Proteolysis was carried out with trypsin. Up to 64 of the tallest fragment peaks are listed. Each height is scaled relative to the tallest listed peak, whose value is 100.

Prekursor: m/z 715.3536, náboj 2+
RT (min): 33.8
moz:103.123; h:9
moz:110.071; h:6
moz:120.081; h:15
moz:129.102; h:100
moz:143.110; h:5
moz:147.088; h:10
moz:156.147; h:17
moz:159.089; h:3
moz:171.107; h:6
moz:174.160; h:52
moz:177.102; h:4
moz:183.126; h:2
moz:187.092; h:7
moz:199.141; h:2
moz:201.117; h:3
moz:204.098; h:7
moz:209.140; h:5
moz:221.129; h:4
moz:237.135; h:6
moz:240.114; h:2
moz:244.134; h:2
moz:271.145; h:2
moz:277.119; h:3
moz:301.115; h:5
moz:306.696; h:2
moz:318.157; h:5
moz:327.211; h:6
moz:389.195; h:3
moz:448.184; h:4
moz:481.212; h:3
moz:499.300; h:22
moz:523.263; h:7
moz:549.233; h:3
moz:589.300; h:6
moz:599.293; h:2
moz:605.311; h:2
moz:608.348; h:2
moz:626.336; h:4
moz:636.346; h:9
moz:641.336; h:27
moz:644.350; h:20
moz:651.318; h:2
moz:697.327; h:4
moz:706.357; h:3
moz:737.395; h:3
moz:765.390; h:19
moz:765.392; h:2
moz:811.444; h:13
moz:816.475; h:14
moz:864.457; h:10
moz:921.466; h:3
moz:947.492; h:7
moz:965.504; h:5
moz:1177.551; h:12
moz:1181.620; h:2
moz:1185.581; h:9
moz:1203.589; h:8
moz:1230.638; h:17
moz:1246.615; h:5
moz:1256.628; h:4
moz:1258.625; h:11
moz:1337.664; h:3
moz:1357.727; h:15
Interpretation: HVTNALEVTFNGQ
Estimated confidence: confident, 99%
Molecular formula: C62H96N18O21; Calculated mass: 1428.6997 Da; Explained intensity: 20%; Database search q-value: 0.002; Neutral mass: 1428.693 Da; Specificity: one end was not made by the enzyme
Annotated peaks: 765.390 is b7 | 120.081 is Imm-F | 864.457 is b8 | 636.346 is b6 | 523.263 is b5 | 947.492 is b9-H2O | 204.098 is y2 | 237.135 is b2 | 110.071 is Imm-H | 209.140 is a2 | 965.504 is b9 | 301.115 is y3-NH3 | 448.184 is y4-NH3 | 549.233 is y5-NH3 | 706.357 is precursor-H2O++ | 737.395 is a7 | 608.348 is a6